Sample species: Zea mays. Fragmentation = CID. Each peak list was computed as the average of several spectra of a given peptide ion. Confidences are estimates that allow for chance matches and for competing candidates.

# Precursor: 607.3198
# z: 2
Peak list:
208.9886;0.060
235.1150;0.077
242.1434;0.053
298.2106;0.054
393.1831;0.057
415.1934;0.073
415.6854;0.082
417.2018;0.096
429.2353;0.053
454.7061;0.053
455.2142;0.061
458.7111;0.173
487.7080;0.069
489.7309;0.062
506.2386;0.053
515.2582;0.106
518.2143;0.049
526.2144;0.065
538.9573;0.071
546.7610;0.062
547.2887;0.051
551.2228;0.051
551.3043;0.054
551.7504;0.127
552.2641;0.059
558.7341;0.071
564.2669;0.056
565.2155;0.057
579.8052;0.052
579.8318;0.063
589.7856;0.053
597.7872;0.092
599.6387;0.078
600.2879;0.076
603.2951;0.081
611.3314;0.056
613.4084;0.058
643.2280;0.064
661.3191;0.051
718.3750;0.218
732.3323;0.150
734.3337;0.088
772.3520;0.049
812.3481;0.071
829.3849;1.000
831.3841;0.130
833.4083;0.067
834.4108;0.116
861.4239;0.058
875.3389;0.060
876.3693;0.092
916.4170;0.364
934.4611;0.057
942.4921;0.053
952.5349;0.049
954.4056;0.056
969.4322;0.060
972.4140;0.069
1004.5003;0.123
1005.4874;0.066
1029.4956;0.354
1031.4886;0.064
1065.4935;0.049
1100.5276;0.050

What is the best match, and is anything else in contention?
1. LALSPEYQHR, 99%

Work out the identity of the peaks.
- 298.21: b3
- 415.19: y6²⁺
- 458.71: y7²⁺
- 515.26: y8²⁺
- 518.21: PEYQ internal
- 603.30: y4
- 611.33: b6
- 732.33: y5
- 812.35: y6-NH3
- 829.38: y6
- 916.42: y7
- 1029.50: y8
- 1100.53: y9

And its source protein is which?
Indole-3-acetaldehyde oxidase (AO1, O23887), residues 995 to 1004.

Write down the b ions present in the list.
b3 and b6.

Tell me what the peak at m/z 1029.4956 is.
m/z 1029.4956 is assigned as y8, that is, the last 8 residues (LSPEYQHR), charge 1+.

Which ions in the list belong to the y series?
y4, y5, y6, y7, y8 and y9.